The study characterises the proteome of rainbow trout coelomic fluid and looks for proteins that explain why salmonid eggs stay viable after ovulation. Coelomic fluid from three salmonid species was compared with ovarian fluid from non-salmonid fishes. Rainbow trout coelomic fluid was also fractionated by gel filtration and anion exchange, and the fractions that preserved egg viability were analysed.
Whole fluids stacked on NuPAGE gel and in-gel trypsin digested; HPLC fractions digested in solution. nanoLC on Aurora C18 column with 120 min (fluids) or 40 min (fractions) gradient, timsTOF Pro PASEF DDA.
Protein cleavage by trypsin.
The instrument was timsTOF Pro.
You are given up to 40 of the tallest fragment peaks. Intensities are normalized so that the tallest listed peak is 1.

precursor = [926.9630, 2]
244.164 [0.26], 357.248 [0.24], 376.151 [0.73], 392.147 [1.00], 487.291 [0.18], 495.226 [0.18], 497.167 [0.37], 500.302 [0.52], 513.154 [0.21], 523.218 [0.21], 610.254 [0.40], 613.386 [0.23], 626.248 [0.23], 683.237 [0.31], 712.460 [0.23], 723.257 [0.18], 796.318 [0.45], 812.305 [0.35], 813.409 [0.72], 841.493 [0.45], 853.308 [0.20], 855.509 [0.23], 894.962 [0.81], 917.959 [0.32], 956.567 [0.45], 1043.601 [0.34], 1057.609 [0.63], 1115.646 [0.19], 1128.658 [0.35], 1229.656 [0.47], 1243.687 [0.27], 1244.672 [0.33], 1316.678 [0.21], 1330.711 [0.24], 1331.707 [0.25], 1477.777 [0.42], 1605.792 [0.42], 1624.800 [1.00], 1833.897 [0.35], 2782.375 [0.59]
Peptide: DLM(+15.99)FSDSITDLIELPK
Chance of being right: 99%
Calculated monoisotopic mass: 1851.9176 Da; Explained intensity: 43%; Cleavages seen: 9 of 15; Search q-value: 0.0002; Observed mass: 1851.911 Da
Peak labels: 244.164 y2 | 357.248 y3 | 712.460 y6 | 1128.658 y10 | 1243.687 y11 | 1330.711 y12 | 1477.777 y13 | 1624.800 y14 | 376.151 b3 | 523.218 b4 | 610.254 b5 | 812.305 b7 | 495.226 a4 | 894.962 prec-64(2+) | 917.959 prec-18(2+) | 497.167 internal-M(+15.99)FSD | 1331.707 y12 isotope